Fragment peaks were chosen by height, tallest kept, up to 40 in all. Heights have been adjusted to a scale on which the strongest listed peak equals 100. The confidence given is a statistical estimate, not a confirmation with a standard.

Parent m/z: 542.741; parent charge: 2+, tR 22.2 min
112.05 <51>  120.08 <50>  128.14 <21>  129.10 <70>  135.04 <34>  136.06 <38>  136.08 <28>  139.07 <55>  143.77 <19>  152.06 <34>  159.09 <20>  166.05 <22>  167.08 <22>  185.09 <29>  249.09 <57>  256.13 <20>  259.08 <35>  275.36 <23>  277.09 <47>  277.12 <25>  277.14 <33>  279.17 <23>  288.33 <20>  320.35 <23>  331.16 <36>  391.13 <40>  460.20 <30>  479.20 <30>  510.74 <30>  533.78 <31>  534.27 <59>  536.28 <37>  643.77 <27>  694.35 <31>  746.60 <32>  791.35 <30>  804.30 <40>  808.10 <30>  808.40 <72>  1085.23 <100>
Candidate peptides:
1. M(ox)ENASKNQF (high)
Bond coverage: 4 of 8
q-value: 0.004
Species: Homo sapiens
Stretches of unproven order: M1-E2, A4-S5, K6-Q8
Explained peaks: 120.08 (immonium F) | 249.09 (a2) | 259.08 (b2-H2O) | 277.09 (b2) | 277.12 (y2-NH3) | 391.13 (b3) | 460.20 (b8(2+)) | 510.74 (precursor-CH4SO(2+)) | 536.28 (y4) | 694.35 (y6) | 808.40 (y7)

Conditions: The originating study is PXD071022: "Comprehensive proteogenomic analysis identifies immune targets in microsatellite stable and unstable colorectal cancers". Species sampled: Homo sapiens. Recorded for this sample: material: primary tumor tissue (sigmoid colon); clinical group: colon adenocarcinoma; extract: HLA class I peptides (W6/32 immunoprecipitation). Data were acquired on peptides that had not been treated with a protease. Which instrument? Orbitrap Ascend.